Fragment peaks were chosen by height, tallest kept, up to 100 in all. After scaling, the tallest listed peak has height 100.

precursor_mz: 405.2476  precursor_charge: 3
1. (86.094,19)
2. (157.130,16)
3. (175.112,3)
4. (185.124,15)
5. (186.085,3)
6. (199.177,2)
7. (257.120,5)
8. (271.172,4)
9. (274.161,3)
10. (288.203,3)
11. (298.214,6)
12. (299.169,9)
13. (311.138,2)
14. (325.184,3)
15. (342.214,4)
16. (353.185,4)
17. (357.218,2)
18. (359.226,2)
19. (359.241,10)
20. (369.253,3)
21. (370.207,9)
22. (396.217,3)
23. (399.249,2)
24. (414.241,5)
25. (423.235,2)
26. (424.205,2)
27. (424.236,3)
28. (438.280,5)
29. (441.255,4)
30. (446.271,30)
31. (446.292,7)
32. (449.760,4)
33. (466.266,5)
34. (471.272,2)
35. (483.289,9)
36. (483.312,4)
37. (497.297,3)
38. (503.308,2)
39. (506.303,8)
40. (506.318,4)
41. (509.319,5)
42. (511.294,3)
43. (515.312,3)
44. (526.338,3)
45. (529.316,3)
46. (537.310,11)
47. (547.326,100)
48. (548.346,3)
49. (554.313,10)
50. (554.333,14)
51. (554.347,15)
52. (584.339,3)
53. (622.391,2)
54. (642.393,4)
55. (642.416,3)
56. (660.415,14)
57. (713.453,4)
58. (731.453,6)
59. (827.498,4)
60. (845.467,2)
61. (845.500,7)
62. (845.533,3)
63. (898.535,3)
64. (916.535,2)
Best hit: ALLANALTSALR [0.99]
Monoisotopic mass: 1212.7190 Da
Mass error: +1.6 ppm
Matched intensity: 62%
Backbone bonds with an ion: 9 of 11
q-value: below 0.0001
Protein match: Transmembrane protein 33 (TMEM33, P57088)
Residues: 58-69
Observed mass: 1212.721 Da
Interpreted peaks: {"y5": 547.326, "y4": 446.271, "L/I immonium": 86.094, "b6": 554.333, "y6": 660.415, "b6-NH3": 537.310, "y3": 359.241, "b5": 483.289, "y10-H2O 2+": 506.303, "y8": 845.500, "y7": 731.453, "b3": 298.214, "y8-H2O 2+": 414.241, "b5-NH3": 466.266, "y6-H2O": 642.393, "y2-NH3": 271.172, "y9-H2O 2+": 449.760, "y3-NH3": 342.214, "y2": 288.203, "a6": 526.338, "y5-H2O": 529.316, "y5 2+": 274.161, "y10 2+": 515.312, "b4": 369.253, "y7-H2O 2+": 357.218, "y9": 916.535, "prec-H2O 3+": 399.249}

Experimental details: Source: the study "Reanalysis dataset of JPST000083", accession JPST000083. This one is from Homo sapiens. iPSC protein digest analysed without prefractionation on a two-meter monolithic silica C18 capillary column coupled to a TripleTOF 5600; data searched with ProteinPilot, X!Tandem and Comet against UniProt/Swiss-Prot human. Sample conditions: strain: 414C2 induced pluripotent stem cell line; material: cells. The sample was digested using trypsin. Acquisition was done on TripleTOF 5600.